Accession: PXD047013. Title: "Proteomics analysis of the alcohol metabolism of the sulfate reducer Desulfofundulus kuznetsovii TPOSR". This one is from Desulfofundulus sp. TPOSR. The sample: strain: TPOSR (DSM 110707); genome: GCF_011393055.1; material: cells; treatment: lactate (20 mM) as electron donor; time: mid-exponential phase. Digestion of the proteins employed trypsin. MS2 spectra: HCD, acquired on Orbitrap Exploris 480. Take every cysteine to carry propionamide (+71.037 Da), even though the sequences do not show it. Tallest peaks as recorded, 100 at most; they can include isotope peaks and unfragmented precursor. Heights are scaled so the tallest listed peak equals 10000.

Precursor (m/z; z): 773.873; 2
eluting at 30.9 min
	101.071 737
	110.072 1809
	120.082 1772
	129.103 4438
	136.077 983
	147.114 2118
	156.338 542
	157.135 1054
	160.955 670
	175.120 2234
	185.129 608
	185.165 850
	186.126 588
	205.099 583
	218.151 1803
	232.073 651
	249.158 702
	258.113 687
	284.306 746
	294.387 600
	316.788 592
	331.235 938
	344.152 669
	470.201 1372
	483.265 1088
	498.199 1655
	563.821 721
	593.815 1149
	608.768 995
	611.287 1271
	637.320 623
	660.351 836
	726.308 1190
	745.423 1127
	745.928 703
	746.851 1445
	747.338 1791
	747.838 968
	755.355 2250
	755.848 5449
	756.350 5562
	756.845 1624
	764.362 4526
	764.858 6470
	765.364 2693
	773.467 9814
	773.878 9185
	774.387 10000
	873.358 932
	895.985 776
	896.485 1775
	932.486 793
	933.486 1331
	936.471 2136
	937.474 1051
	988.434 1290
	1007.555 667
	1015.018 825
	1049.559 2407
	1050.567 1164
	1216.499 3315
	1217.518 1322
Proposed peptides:
* SADSHLDFDLDLAK, probability 0.99
Modified residues: none | Theoretical neutral mass: 1545.7311 Da | Explained intensity: 49% | Backbone bonds with an ion: 8 of 13 | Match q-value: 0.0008 | Measured neutral mass: 1545.731 Da | Stretches of unproven order: S1-D3, F8-D11
Explained peaks:
110.072,imm H
120.082,imm F
129.103,y(1)-H2O
147.114,y(1)
218.151,y(2)
331.235,y(3)
470.201,a(5)
498.199,b(5)
593.815,y(10)^2
608.768,b(11)^2
611.287,b(6)
637.320,y(11)^2
726.308,b(7)
764.858,precursor-H2O^2
765.364,precursor-H2O^2 M+1
773.878,precursor^2
774.387,precursor^2 M+1
936.471,y(8)
937.474,y(8) M+1
1049.559,y(9)
1050.567,y(9) M+1
1216.499,b(11)